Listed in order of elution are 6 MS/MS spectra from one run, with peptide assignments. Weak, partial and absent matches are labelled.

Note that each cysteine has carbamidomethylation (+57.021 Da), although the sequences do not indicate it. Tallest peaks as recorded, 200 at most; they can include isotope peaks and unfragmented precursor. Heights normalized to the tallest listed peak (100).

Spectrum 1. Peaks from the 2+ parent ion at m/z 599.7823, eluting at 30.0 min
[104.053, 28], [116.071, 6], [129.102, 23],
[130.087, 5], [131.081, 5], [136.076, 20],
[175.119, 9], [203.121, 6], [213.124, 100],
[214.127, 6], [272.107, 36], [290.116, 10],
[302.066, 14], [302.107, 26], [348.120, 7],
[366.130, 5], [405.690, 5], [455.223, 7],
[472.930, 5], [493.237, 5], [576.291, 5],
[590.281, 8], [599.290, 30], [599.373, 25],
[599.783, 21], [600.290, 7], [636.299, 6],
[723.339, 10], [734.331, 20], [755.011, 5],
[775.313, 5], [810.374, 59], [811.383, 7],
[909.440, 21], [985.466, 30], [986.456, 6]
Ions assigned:
imm(M): 104.053
a2: 131.081
y1: 175.119
b3-H2O: 272.107
b3: 290.116
y7^2: 405.690
y8^2: 455.223
precursor^2: 599.783
precursor^2 iso1: 600.290
y6: 723.339
y7: 810.374
y7 iso1: 811.383
y8: 909.440
Call: ASMVSSSDMKR
Estimated confidence: good
Modifications: none
Formula: C46H83N15O18S2
Precursor mass error: +1.5 ppm
Cleavages seen: 4 of 10
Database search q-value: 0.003
Stretches of unproven order: A1-M3, S6-K10

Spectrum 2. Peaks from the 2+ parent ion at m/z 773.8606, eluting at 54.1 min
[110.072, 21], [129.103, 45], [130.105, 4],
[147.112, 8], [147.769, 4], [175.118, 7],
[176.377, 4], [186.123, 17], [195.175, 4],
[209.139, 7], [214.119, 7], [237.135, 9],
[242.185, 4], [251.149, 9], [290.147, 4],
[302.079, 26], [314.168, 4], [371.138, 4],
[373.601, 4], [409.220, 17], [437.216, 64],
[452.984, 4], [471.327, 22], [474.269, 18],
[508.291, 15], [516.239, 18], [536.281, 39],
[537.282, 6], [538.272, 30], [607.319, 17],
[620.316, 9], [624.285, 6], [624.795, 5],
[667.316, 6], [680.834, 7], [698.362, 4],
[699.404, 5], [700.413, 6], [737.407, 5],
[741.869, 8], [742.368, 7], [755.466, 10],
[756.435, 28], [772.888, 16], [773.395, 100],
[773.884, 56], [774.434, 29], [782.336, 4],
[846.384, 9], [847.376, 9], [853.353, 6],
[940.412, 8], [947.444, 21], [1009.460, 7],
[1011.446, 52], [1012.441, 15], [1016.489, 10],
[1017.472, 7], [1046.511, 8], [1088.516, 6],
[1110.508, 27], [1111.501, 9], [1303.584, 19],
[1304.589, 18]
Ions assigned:
imm(H): 110.072
y1-H2O: 129.103
y1-H2O iso1: 130.105
y1: 147.112
internal-HV-CO: 209.139
internal-HV: 237.135
internal-IH: 251.149
a4: 409.220
b4: 437.216
y4-CH4SO: 474.269
a5: 508.291
b5: 536.281
b5 iso1: 537.282
y4: 538.272
b6: 607.319
y11^2: 624.285
y5: 667.316
y12^2: 680.834
precursor-CH4SO^2: 741.869
precursor-CH4SO^2 iso1: 742.368
y6: 782.336
y8: 940.412
y9-CH4SO: 947.444
b10: 1009.460
y9: 1011.446
y9 iso1: 1012.441
y10-CH4SO: 1046.511
b11-H2O: 1088.516
y10: 1110.508
Call: ADIHVASADEPM[Oxidation]FK
Estimated confidence: firm
Modifications: oxidation on M12
Formula: C67H103N17O23S
Precursor mass error: -4.3 ppm
Cleavages seen: 9 of 13
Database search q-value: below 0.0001
From protein: GMP synthase [glutamine-hydrolyzing] (guaA, A0A3S6QRI0)
Stretches of unproven order: A1-D2, S7-A8, P11-F13

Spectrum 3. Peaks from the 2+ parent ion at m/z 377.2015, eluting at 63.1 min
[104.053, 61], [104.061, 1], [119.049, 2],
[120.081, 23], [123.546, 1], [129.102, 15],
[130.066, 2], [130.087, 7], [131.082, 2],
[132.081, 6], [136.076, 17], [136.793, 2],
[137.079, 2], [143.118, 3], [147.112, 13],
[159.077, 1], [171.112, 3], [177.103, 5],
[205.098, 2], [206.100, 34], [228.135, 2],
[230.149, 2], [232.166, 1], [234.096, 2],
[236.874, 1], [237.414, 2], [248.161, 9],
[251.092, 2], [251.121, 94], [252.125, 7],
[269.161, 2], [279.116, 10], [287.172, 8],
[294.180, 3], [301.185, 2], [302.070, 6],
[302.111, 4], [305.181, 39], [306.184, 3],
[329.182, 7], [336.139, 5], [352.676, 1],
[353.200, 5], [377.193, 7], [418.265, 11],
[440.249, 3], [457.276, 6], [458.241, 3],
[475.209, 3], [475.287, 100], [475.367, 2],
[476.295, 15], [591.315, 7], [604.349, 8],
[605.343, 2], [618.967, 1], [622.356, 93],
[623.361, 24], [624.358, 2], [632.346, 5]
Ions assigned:
imm(M): 104.053
imm(F): 120.081
y1-H2O: 129.102
y1-NH3: 130.087
internal-GT-CO: 131.082
internal-GI-CO: 143.118
y1: 147.112
internal-GT: 159.077
internal-GI: 171.112
internal-FG-CO: 177.103
internal-FG: 205.098
internal-GIG: 228.135
y2-H2O: 230.149
y2: 248.161
a2: 251.121
a2 iso1: 252.125
b2: 279.116
y3-H2O: 287.172
y3: 305.181
y3 iso1: 306.184
internal-GIGT: 329.182
b3: 336.139
y4: 418.265
y5-H2O: 457.276
y5: 475.287
y5 iso1: 476.295
y6-H2O: 604.349
y6: 622.356
y6 iso1: 623.361
y6 iso2: 624.358
Call: MFGIGTK
Estimated confidence: fair
Alternative assignments: MFGLGTK, speculative
The I/L forms fit the peaks equally well.

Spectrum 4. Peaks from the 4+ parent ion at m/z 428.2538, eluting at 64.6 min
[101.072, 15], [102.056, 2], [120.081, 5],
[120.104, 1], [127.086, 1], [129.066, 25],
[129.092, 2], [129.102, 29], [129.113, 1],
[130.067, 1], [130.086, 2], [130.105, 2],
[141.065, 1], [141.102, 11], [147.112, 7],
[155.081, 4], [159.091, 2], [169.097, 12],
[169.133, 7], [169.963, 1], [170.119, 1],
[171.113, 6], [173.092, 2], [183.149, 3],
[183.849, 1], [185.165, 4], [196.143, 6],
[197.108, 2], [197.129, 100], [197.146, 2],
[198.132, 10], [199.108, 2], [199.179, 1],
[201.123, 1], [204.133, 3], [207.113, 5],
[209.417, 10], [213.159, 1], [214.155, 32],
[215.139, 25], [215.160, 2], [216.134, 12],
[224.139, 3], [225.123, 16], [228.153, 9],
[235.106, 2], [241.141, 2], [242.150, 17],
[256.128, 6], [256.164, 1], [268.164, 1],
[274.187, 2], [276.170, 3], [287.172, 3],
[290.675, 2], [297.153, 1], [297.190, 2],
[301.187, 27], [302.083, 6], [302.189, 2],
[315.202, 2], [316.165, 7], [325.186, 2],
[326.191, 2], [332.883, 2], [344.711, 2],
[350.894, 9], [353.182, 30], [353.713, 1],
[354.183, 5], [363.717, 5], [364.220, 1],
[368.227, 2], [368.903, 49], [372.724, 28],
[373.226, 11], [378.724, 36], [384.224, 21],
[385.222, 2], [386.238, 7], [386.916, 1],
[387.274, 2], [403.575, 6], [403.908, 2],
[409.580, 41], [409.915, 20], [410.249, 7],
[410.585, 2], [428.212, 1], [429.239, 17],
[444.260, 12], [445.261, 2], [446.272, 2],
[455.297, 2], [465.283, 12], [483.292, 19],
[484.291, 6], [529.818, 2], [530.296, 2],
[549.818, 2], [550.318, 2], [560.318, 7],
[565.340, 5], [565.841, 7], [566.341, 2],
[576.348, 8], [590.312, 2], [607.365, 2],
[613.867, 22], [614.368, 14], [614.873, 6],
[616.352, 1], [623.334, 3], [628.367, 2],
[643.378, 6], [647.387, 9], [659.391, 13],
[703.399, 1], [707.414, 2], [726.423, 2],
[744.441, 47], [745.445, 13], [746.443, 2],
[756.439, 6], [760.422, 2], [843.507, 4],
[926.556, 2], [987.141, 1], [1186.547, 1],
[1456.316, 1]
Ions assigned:
imm(Q): 101.072
a1: 102.056
imm(F): 120.081
y1-H2O: 129.102
y1-NH3: 130.086
y1: 147.112
y2: 204.133
a2: 215.139
b2-H2O: 225.123
internal-PAS: 256.128
internal-VPA: 268.164
internal-ASK: 287.172
internal-SKV-H2O: 297.190
y3: 301.187
y3 iso1: 302.189
internal-SKV: 315.202
internal-PAF: 316.165
b3-H2O: 353.182
b3-H2O iso1: 354.183
y7^2: 372.724
internal-FKP: 373.226
internal-PASK: 384.224
internal-ASKV: 386.238
y12^3: 409.580
y12^3 iso1: 409.915
y12^3 iso2: 410.249
y12^3 iso3: 410.585
internal-PAFK: 444.260
internal-PAFK iso1: 445.261
internal-PASKV: 483.292
y10^2: 529.818
y11^2: 565.340
y11^2 iso1: 565.841
y11^2 iso2: 566.341
y5: 576.348
y12^2: 613.867
y12^2 iso1: 614.368
y12^2 iso2: 614.873
y6: 647.387
y7: 744.441
y7 iso1: 745.445
y7 iso2: 746.443
y8: 843.507
Call: EIQIPASKVPAFKPGK
Estimated confidence: firm
Modifications: none
Formula: C80H132N20O21
Precursor mass error: -0.9 ppm
Cleavages seen: 10 of 15
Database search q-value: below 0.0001
Stretches of unproven order: E1-I4, S7-K8, F12-K13

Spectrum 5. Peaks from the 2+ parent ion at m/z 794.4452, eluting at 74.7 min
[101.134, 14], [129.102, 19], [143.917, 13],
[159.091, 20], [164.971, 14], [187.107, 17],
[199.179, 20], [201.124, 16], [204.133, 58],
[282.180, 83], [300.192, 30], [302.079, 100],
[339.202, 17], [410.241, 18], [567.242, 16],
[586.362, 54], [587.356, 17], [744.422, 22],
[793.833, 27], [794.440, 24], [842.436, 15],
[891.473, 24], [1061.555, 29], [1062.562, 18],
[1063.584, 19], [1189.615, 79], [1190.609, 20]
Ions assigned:
y1-H2O: 129.102
b2: 187.107
y2-NH3: 201.124
b3-H2O: 282.180
b3: 300.192
y6: 586.362
y8: 744.422
precursor^2: 794.440
y9: 891.473
y11: 1061.555
y11 iso1: 1062.562
y13: 1189.615
y13 iso1: 1190.609
Call: VSIVGAGIM[Oxidation]GTPGITAK
Estimated confidence: good
Modifications: oxidation on M9
Formula: C69H122N18O22S
Precursor mass error: +3.6 ppm
Cleavages seen: 7 of 16
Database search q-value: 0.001
From protein: Aspartokinase (BSQ49_07525, A0A3S6QPS7)
Stretches of unproven order: V1-S2, G5-A6, G7-I8, G10-T11, P12-K17

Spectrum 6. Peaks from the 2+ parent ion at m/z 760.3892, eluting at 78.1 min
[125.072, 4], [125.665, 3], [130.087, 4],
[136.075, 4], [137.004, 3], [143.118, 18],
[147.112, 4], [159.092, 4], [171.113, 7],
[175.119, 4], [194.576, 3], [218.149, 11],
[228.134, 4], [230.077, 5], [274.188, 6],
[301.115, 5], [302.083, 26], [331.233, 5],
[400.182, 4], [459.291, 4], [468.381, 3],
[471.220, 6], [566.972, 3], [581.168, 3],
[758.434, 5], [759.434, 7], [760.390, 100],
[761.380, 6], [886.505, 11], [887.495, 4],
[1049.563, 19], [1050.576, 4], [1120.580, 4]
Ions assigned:
y1-NH3: 130.087
imm(Y): 136.075
a2: 143.118
y1: 147.112
b2: 171.113
y2: 218.149
internal-DN: 230.077
internal-DNA: 301.115
y3: 331.233
b4: 400.182
y4: 459.291
b5: 471.220
y7: 758.434
precursor^2: 760.390
y8: 886.505
y9: 1049.563
y9 iso1: 1050.576
y10: 1120.580
Call: AVDNAYQDALQIAK
Estimated confidence: firm
Modifications: none
Formula: C66H106N18O23
Precursor mass error: -2.6 ppm
Cleavages seen: 9 of 13
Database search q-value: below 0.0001
From protein: DNA repair protein RecN (BSQ49_06800, A0A3Q8CKE1)
Stretches of unproven order: A1-V2, D3-N4, D8-L10

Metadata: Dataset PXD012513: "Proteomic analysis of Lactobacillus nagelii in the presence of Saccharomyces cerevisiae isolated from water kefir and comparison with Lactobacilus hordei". Sample details: organism: Liquorilactobacillus hordei; strain: TMW 1.1822; material: whole culture cells; treatment: none (single culture); time: 10 hour; medium: water kefir medium. Proteins were cut into peptides with trypsin. The fragmentation method was HCD, and the measurements were made on Q Exactive HF.